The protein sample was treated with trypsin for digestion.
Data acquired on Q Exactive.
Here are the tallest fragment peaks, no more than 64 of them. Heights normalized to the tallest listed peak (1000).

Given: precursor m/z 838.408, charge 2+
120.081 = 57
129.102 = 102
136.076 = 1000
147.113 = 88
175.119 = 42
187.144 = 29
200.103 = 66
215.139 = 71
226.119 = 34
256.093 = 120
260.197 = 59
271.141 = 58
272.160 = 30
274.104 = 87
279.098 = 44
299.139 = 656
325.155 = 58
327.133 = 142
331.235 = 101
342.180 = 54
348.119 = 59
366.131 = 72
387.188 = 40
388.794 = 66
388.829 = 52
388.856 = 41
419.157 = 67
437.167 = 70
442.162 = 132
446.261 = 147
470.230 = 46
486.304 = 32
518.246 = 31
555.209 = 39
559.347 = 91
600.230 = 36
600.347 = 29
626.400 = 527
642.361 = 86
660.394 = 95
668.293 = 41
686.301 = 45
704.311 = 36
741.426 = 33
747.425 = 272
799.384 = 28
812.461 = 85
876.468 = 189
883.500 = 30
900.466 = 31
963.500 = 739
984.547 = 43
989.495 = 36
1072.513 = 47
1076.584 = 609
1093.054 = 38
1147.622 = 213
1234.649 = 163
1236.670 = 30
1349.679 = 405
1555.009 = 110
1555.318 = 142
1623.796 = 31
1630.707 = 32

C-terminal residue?
Lysine (K).

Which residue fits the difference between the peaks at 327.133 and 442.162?
The gap is 115.029, which matches aspartate (D), residue mass 115.027.

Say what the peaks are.
129.102 y1-H2O | 136.076 Y immonium | 147.113 y1 | 187.144 int TL-CO | 215.139 int TL | 256.093 int DSA-H2O | 260.197 y2 | 272.160 int SAL | 274.104 int DSA | 279.098 int YD | 299.139 a2 | 327.133 b2 | 331.235 y3 | 348.119 int YDS-H2O | 366.131 int YDS | 387.188 int DSAL | 437.167 int YDSA | 442.162 b3 | 446.261 y4 | 559.347 y5 | 600.230 b5 | 660.394 y6 | 747.425 y7 | 876.468 y8 | 963.500 y9 | 1076.584 y10 | 1147.622 y11 | 1234.649 y12 | 1349.679 y13

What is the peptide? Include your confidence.
YYDSALSESTLDALK (confidence 0.99)